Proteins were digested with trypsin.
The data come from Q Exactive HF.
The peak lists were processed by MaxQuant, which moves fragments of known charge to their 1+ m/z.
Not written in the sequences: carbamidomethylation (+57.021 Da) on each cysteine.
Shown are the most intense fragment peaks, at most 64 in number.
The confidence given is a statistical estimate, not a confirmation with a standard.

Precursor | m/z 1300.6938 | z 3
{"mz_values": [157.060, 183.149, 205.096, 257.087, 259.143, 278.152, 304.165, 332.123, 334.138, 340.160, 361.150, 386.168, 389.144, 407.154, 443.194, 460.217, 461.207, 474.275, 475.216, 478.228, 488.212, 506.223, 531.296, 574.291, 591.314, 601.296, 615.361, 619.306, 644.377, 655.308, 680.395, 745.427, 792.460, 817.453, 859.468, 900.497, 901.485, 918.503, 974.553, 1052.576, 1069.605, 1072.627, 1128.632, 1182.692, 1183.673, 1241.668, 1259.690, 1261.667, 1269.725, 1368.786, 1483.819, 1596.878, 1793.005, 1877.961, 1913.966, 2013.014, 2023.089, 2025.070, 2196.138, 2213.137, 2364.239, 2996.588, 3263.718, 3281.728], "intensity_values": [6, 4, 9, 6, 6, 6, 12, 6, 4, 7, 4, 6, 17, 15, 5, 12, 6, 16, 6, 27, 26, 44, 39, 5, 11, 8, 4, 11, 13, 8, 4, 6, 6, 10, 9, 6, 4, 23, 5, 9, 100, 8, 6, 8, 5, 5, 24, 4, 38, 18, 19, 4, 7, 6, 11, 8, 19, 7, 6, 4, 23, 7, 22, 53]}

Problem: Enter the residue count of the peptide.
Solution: Residue count: 37.

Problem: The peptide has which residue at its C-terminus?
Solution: Lysine (K)

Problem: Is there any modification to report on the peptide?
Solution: Yes: deamidation on N1.

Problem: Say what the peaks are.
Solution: y2 +MK = 278.152; y4 +PV = 474.275; y5 +G = 531.296; y6 +L = 644.377; y7 +T = 745.427; y8 +N = 859.468; y10 +PL = 1069.605; y11 +L = 1182.692; y12 +S = 1269.725; y13 +V = 1368.786; y14 +D = 1483.819; y15 +I = 1596.878; y19 = 2023.089; y22 +PLM = 2364.239; y28 = 2996.588; y31 +PST = 3281.728; b4 = 407.154; b5 +V = 506.223; b6 +I = 619.306; b18 = 1877.961; y10-NH3 = 1052.576; y31-H2O = 3263.718; b3-H2O = 332.123; b4-H2O = 389.144; b5-H2O = 488.212; b6-H2O = 601.296; a5 = 478.228; a6 = 591.314; FG internal = 205.096; FGV internal = 304.165; PNQ internal = 340.160

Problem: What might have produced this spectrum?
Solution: N[Deamidated]SFGVIPSTPLAIHTPLMPNQSIDVSLPLNTLGPVMK
Confidence: 95%